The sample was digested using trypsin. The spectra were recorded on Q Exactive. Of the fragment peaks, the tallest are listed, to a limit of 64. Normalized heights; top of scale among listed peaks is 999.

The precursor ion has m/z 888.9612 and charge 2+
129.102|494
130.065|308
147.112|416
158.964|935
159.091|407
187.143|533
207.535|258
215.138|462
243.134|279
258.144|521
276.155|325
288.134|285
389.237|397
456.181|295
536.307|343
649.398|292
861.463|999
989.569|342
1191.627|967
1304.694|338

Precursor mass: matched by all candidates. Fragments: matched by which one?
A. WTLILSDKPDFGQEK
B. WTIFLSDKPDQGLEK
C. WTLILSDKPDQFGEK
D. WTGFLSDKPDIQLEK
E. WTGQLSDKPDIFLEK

Choice E, WTGQLSDKPDIFLEK. The b and y ion matches total 3 for A, 4 for B, 3 for C, 4 for D and 10 for E.

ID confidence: 99%
Peak identities:
  147.112 y1
  276.155 y2
  389.237 y3
  536.307 y4
  649.398 y5
  861.463 y7
  989.569 y8
  1191.627 y10
  1304.694 y11
  288.134 b2
  129.102 y1-H2O
  258.144 y2-H2O
  456.181 b4-NH3
  215.138 int(LE-CO)
  243.134 int(LE)
  159.091 immonium W